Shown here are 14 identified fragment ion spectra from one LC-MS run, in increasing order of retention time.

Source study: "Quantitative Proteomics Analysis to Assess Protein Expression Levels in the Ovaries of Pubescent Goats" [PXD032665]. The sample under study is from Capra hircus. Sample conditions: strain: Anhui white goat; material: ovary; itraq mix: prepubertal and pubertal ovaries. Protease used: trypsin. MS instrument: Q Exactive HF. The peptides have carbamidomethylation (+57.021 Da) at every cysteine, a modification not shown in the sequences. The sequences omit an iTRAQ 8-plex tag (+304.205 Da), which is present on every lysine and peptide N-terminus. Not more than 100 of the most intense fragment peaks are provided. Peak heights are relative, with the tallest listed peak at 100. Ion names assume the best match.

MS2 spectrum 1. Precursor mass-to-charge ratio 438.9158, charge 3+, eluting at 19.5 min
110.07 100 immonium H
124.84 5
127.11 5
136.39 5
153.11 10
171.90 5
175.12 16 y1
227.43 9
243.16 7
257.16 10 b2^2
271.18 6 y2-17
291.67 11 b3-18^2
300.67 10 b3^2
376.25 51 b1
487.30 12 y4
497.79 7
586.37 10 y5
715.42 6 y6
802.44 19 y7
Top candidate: AHSEVAQIR (secure, 99%)
Elemental formula: C49[13C]7H95N18[15N]O17
Bonds covered: 6 of 8

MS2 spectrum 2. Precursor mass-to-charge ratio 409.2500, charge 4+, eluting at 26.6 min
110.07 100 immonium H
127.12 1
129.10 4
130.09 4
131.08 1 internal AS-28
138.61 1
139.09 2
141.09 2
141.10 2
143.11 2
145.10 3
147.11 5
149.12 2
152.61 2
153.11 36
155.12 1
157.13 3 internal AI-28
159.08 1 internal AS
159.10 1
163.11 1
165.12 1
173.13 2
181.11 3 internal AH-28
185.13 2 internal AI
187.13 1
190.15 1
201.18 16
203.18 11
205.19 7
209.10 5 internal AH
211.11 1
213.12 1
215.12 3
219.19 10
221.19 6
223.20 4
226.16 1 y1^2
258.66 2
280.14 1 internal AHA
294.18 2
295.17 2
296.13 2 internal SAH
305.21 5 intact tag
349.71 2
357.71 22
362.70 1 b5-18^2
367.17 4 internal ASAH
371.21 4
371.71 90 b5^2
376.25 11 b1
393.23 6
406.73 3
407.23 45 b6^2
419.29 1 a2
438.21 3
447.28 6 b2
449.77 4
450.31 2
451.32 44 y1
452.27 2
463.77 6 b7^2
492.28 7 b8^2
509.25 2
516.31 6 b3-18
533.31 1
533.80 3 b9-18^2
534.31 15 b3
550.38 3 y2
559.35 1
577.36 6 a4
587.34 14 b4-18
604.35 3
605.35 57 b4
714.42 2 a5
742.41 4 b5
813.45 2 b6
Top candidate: AASAHAIGTVK (secure, 99%)
Elemental formula: C58[13C]14H124N20[15N]2O20
Bonds covered: 10 of 10

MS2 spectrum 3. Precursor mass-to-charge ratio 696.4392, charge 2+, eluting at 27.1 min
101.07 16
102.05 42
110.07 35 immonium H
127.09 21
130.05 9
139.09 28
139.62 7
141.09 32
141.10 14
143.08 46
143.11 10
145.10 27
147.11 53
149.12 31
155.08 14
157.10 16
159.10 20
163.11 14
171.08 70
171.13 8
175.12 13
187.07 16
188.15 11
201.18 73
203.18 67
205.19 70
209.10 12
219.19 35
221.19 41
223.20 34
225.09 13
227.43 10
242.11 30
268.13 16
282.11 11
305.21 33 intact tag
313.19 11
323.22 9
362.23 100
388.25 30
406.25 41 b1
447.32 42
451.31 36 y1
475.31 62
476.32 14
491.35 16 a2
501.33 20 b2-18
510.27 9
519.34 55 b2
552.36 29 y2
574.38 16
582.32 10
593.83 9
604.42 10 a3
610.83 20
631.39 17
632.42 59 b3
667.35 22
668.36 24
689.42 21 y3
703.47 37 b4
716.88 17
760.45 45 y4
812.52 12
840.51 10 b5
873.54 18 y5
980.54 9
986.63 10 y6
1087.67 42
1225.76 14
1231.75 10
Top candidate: TLIAHTK (secure, 99%)
Elemental formula: C49[13C]14H110N16[15N]2O16
Bonds covered: 6 of 6

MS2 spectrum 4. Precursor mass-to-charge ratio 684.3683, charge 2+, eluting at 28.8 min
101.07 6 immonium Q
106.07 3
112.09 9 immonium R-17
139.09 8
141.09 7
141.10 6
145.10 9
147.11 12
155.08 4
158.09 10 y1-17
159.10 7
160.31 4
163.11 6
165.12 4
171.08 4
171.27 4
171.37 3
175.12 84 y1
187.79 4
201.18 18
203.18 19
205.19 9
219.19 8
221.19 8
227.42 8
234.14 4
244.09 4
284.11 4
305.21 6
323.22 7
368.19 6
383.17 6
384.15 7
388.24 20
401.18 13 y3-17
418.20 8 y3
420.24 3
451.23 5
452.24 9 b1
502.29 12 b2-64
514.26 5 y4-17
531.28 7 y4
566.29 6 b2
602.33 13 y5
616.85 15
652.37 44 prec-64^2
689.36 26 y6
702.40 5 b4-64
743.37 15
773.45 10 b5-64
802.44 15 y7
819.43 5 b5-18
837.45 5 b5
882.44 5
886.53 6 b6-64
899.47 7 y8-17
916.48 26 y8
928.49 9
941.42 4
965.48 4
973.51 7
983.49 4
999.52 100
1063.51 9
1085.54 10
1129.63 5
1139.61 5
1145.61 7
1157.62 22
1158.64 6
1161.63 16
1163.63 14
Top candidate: M[+15.9949]NLSAIQDR (secure, 99%)
Elemental formula: C49[13C]7H98N17[15N]O19S
Bonds covered: 7 of 8

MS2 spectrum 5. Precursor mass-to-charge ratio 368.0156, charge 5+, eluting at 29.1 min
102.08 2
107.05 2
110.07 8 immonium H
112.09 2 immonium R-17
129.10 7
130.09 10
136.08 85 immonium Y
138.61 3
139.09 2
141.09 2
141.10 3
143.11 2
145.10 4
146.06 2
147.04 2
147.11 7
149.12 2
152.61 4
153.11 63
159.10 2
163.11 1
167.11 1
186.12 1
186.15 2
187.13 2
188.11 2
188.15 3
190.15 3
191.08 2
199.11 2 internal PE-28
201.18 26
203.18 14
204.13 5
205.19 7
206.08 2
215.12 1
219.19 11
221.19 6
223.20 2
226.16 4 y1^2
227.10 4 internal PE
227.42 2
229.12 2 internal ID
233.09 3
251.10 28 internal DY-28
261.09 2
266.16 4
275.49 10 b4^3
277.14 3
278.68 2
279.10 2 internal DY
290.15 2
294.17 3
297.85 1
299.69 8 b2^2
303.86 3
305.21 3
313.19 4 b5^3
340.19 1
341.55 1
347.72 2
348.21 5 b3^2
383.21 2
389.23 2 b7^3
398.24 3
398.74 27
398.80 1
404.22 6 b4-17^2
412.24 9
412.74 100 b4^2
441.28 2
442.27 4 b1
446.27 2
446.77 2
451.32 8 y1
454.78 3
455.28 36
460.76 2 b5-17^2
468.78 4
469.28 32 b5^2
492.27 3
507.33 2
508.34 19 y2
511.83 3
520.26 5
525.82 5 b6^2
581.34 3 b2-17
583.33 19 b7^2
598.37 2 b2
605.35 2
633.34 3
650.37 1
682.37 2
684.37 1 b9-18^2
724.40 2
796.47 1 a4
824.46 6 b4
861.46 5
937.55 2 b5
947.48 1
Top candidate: HRPELIDYGK (secure, 99%)
Elemental formula: C69[13C]14H134N22[15N]2O22
Bonds covered: 9 of 9

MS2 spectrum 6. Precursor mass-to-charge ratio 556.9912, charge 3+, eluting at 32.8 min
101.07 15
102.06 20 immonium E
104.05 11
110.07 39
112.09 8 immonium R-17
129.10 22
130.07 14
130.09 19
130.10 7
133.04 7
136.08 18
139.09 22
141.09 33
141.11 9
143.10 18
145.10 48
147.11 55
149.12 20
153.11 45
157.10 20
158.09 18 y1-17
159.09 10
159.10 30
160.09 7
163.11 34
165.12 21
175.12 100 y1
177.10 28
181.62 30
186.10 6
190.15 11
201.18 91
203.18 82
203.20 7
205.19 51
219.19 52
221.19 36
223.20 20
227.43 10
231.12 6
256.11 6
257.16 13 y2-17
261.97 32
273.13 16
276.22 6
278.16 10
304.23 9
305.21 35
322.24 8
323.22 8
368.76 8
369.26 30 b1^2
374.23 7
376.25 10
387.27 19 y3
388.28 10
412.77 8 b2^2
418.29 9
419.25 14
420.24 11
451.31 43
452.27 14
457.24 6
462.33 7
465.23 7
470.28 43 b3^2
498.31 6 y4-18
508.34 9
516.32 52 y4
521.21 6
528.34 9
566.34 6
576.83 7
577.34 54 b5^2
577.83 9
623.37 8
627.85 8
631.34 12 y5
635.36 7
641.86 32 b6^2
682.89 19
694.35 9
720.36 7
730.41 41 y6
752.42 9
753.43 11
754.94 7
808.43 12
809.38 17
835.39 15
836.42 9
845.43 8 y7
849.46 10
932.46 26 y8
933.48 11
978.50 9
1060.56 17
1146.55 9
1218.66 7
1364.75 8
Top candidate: KSDVDELVR (secure, 99%)
Elemental formula: C58[13C]14H125N19[15N]2O23
Bonds covered: 7 of 8

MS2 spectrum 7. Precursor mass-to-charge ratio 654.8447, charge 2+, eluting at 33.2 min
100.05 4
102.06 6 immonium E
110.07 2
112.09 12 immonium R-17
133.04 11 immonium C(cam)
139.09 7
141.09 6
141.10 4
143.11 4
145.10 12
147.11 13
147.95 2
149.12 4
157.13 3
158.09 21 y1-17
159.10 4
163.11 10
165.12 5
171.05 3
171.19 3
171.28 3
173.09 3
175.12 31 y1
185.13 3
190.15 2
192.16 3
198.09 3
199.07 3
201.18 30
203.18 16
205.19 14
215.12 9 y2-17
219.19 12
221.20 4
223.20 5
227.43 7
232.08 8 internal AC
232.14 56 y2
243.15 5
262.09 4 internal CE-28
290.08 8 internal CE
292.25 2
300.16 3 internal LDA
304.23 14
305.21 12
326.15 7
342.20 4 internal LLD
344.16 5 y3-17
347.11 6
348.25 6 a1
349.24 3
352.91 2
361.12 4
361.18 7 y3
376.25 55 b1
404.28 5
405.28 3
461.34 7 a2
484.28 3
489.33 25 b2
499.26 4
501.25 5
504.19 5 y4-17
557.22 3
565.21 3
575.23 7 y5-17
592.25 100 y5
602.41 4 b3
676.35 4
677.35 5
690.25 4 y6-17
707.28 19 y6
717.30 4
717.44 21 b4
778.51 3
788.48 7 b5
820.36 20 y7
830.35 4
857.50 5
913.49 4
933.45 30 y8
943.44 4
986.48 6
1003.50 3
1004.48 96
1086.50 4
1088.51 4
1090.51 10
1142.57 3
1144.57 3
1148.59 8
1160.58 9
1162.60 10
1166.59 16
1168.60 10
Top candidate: ALLDACEGR (secure, 99%)
Elemental formula: C47[13C]7H93N16[15N]O18S
Bonds covered: 8 of 8

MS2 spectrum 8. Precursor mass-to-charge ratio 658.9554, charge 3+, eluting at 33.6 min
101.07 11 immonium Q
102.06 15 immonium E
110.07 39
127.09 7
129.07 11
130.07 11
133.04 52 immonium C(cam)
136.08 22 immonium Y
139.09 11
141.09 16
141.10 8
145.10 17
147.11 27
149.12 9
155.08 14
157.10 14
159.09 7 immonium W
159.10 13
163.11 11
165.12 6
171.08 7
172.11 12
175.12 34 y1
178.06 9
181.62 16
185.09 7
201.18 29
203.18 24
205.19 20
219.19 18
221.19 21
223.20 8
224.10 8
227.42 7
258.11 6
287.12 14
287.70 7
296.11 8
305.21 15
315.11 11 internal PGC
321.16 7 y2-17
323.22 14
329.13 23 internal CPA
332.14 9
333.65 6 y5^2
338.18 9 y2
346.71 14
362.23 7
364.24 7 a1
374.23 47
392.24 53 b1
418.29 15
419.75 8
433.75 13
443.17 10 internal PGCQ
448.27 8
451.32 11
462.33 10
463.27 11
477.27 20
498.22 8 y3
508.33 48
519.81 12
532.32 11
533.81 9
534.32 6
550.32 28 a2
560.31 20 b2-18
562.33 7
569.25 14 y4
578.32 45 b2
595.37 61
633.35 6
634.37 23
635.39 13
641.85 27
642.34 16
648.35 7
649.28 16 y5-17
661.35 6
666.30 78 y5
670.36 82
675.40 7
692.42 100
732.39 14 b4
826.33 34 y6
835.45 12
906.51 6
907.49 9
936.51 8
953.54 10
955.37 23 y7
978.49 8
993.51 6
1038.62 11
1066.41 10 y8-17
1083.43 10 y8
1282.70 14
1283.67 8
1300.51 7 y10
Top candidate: SWPGCQECPACYR (secure, 99%)
Elemental formula: C76[13C]7H123N24[15N]O25S3
Bonds covered: 12 of 12

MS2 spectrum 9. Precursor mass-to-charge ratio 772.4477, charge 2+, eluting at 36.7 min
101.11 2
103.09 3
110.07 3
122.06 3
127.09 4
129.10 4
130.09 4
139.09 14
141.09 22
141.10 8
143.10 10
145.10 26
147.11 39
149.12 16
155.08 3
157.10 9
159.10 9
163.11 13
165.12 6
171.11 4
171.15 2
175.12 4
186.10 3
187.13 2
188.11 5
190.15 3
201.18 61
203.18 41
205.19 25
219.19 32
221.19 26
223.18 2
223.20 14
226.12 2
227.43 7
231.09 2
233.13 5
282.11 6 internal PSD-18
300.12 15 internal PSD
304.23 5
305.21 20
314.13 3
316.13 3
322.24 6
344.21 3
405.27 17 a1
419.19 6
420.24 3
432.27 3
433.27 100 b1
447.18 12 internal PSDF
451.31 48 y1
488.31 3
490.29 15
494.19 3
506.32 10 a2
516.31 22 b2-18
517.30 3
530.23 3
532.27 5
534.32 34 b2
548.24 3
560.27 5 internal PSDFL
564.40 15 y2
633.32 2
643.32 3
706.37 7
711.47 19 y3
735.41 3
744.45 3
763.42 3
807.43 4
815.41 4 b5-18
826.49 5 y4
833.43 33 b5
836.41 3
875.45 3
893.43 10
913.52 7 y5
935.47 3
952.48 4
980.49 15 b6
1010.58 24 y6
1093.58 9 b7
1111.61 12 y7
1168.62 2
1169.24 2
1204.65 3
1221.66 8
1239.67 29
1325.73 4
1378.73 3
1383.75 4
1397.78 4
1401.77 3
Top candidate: QTPSDFLK (secure, 99%)
Elemental formula: C56[13C]14H114N16[15N]2O20
Bonds covered: 7 of 7

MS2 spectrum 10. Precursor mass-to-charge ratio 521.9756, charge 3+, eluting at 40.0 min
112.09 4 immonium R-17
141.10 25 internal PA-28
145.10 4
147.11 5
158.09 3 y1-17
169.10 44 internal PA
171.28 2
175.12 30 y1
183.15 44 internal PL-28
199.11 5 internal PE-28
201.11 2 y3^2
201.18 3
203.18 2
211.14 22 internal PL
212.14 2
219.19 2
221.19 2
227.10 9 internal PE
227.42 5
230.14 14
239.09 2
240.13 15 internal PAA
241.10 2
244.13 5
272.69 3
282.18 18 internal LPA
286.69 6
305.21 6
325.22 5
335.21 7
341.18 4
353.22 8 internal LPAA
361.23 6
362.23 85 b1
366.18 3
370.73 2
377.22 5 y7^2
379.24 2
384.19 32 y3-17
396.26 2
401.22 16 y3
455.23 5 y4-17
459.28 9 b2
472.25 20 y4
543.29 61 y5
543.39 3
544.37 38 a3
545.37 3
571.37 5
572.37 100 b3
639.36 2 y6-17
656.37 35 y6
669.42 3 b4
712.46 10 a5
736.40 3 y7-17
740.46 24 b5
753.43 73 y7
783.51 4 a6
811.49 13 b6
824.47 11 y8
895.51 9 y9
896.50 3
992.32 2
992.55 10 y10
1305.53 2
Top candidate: GPLPAAPLAAPER (secure, 99%)
Elemental formula: C64[13C]7H118N19[15N]O19
Bonds covered: 11 of 12

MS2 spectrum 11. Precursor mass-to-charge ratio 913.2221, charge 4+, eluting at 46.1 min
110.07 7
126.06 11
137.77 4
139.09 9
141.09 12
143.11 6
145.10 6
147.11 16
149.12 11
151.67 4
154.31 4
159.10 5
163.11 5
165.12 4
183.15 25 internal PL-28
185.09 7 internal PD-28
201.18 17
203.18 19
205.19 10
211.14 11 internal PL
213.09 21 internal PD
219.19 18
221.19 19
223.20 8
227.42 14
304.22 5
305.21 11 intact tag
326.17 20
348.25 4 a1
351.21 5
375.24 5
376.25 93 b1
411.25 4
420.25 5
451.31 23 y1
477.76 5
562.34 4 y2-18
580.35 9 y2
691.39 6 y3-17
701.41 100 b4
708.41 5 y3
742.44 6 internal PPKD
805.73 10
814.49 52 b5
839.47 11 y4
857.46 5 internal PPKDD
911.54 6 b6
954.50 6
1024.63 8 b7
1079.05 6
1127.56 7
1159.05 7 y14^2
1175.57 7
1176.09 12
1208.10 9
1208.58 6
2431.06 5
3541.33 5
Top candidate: APLDIPIPDPPPKDDEM[+15.9949]ETDMQEK (probable, 85%); alternatively APLDIPIPDPPPKDDEMETDM[+15.9949]QEK (outside chance, 5%)
Elemental formula: C138[13C]21H257N36[15N]3O53S2
Bonds covered: 10 of 23

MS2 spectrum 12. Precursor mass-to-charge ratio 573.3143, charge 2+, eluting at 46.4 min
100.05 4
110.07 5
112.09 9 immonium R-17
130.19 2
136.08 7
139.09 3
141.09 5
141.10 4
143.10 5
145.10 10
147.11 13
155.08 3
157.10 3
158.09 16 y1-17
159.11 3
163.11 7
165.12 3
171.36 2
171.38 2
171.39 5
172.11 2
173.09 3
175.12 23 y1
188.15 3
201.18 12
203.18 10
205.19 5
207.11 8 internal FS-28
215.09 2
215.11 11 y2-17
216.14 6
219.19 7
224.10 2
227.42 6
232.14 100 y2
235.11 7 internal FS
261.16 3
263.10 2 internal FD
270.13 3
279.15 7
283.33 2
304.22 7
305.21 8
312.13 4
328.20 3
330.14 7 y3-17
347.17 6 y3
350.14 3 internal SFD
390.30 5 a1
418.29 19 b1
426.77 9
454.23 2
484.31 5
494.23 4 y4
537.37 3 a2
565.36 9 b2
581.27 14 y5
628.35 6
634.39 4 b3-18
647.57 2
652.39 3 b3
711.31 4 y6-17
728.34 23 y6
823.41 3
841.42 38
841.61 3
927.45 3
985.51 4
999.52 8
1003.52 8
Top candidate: IFSFDGR (secure, 98%)
Elemental formula: C46[13C]7H80N13[15N]O14
Bonds covered: 6 of 6

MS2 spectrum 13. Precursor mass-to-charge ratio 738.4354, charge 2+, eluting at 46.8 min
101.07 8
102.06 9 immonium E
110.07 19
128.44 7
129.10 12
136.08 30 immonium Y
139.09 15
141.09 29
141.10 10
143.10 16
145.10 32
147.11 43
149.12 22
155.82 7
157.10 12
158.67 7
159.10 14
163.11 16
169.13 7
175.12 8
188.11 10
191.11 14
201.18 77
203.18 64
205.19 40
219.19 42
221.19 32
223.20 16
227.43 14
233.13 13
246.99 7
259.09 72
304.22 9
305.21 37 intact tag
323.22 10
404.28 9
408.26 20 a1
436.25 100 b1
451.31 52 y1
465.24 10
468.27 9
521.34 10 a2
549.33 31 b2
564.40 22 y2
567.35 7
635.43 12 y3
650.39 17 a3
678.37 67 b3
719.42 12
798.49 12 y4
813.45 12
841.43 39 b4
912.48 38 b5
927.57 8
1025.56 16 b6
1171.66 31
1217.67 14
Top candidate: MLEYALK (secure, 99%)
Elemental formula: C54[13C]14H114N14[15N]2O17S
Bonds covered: 6 of 6

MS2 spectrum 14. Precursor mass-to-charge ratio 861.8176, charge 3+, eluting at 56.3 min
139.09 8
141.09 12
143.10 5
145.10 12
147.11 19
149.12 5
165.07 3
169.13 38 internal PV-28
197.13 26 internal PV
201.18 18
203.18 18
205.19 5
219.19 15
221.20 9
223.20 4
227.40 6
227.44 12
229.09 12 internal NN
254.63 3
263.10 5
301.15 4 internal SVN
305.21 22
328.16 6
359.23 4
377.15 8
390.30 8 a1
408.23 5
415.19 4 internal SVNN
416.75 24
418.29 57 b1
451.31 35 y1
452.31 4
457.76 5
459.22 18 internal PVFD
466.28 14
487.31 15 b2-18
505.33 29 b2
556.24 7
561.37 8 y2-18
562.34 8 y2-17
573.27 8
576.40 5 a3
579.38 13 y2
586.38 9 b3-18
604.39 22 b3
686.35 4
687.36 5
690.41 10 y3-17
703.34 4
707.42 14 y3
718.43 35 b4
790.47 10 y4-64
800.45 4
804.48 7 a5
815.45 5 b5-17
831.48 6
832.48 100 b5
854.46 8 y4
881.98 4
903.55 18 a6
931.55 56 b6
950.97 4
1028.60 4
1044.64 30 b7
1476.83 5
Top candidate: ISVNNVLPVFDNLM[+15.9949]QQK (secure, 99%)
Elemental formula: C101[13C]14H191N29[15N]2O33S
Bonds covered: 11 of 16